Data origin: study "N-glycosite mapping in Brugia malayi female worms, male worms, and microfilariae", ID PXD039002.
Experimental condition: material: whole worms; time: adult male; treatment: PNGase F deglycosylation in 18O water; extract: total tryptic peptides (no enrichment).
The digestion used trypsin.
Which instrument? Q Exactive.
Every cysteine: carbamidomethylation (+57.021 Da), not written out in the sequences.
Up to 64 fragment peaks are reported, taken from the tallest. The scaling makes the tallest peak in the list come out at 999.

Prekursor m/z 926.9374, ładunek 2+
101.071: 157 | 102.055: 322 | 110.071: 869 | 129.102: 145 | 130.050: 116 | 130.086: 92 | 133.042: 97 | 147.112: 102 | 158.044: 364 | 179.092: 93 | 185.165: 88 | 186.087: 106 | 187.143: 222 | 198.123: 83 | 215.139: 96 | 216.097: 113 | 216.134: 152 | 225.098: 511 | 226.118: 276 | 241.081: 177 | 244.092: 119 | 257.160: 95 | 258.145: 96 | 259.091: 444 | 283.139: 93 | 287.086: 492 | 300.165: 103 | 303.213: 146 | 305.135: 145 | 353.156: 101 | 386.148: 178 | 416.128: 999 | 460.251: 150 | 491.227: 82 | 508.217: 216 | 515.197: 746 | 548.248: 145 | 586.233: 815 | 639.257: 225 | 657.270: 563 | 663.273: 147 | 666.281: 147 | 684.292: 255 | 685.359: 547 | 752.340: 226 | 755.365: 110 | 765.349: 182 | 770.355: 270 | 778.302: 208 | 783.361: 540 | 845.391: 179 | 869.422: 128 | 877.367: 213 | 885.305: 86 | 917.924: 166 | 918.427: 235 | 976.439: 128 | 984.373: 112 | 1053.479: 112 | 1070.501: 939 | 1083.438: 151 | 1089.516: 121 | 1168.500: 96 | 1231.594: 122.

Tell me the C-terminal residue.
Lysine [K].

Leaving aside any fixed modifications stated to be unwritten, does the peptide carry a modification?
No, nothing to report.

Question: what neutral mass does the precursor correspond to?
Neutral mass = 2 × (m/z − 1.00728) = 1851.860 Da.

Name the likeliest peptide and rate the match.
HSQTTEVPQCPQGQQK, 0.99

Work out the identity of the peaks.
1070.501 (y9), 110.071 (imm. H), 685.359 (y6), 783.361 (b7), 225.098 (b2), 102.055 (imm. E), 684.292 (b6), 918.427 (precursor-H2O++ isotope), 765.349 (b7-H2O), 845.391 (y7), 386.148 (int. PQC), 917.924 (precursor-H2O++), 101.071 (imm. Q), 460.251 (y4), 666.281 (b6-H2O), 129.102 (y1-H2O), 1053.479 (y9-NH3), 755.365 (a7), 147.112 (y1), 353.156 (b3), 133.042 (imm. C(cam)), 1168.500 (b10), 258.145 (y2-NH3), 257.160 (y2-H2O), 283.139 (int. PQG), 130.086 (y1-NH3)

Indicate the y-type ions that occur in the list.
y1, y4, y6, y7 and y9.